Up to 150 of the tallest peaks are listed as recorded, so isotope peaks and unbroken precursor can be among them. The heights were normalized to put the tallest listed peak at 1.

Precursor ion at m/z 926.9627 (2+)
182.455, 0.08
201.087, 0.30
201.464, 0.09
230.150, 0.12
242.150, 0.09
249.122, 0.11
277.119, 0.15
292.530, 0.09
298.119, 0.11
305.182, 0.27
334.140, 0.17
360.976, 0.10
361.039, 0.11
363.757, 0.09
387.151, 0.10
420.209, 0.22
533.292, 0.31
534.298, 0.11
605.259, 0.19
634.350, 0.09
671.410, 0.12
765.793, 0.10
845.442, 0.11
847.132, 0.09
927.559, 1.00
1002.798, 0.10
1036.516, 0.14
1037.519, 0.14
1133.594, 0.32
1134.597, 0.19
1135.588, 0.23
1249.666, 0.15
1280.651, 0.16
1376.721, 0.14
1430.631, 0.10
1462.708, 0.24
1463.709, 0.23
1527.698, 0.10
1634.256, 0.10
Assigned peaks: 305.18 [y3]; 420.21 [y4]; 533.29 [y5]; 1036.52 [y10]; 1135.59 [y11]; 1376.72 [y14]; 201.09 [b2]; 605.26 [b6]; 242.15 [internal GAI]; 334.14 [internal FEG]; 534.30 [y5 iso1]; 1037.52 [y10 iso1]
Putative IDs:
#1 AEFEGAIVSSETVLDTGK | 90%
Elemental formula: C80H129N19O31; Monoisotopic mass: 1851.9102 Da; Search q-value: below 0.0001; Taxon: Chlorobaculum tepidum; Measured neutral mass: 1851.911 Da; Order not shown by the fragments: A1-E2, F3-E4, G5-A6, S9-V13, T16-K18

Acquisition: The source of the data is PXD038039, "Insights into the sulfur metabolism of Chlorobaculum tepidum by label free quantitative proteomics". This one is from Chlorobaculum tepidum TLS. The sample: material: whole cell lysate; time: 20 hours post incubation. The digesting enzyme was trypsin. The experiment used HCD for fragmentation.